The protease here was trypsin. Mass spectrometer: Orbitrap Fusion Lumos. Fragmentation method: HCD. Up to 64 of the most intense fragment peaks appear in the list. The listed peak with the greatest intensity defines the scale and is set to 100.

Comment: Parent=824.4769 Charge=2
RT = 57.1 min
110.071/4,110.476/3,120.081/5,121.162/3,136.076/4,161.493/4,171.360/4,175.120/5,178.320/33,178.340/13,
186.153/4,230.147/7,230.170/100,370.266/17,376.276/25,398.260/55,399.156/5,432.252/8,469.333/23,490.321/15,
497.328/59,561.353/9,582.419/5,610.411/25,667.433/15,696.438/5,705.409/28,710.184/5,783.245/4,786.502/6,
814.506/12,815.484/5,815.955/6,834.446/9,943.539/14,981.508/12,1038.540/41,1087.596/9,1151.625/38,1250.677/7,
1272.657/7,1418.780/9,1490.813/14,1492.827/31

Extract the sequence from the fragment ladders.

The precursor, m/z 824.4769 with charge state 2+, has neutral mass 1646.939 Da.

The y series is read from the C-terminus and starts from water plus a proton (19.018):
y1 376.276: +357.258 = K(+229.16)
y2 490.321: +114.045 = N
y3 561.353: +71.032 = A
y5 705.409: +144.056 = a gap that could be G + S
y6 834.446: +129.037 = E
y7 981.508: +147.062 = F
y8 1038.540: +57.032 = G
y9 1151.625: +113.085 = L/I
y10 1250.677: +99.052 = V
From the final y ion to the full peptide (MH+): 397.27 = a gap that could be A + P, after taking off the terminal +229.16

b ions in order from the N-terminus, measured from a proton (1.007):
b2 398.260: +397.253 = a gap that could be A + P, after taking off the terminal +229.16
b3 497.328: +99.068 = V
b4 610.411: +113.083 = L/I
b5 667.433: +57.022 = G
b6 814.506: +147.073 = F
b7 943.539: +129.033 = E
b9 1087.596: +144.057 = a gap that could be G + S
(MH+ - H2O) less the final b ion: 542.34 = an unassigned stretch

Sequence with mass gaps: [gap 397.253]VLGFE[gap 144.057]ANK[TMT6plex]. L stands for leucine or isoleucine, which have the same mass.

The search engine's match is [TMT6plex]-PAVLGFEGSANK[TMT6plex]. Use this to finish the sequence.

397.253 Da is [TMT6plex]-PA, whose residues add up to 397.253.
144.057 Da is GS, whose residues add up to 144.053.
Whole peptide: calculated 1646.940 Da, measured 1646.939.

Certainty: 0.99
Fragment assignments:
m/z 120.081: F immonium
m/z 230.170: tag ion
m/z 370.266: a2
m/z 376.276: y1
m/z 398.260: b2
m/z 469.333: a3
m/z 490.321: y2
m/z 497.328: b3
m/z 561.353: y3
m/z 582.419: a4
m/z 610.411: b4
m/z 667.433: b5
m/z 705.409: y5
m/z 786.502: a6
m/z 814.506: b6
m/z 815.955: parent-NH3^2
m/z 834.446: y6
m/z 943.539: b7
m/z 981.508: y7
m/z 1038.540: y8
m/z 1087.596: b9
m/z 1151.625: y9
m/z 1250.677: y10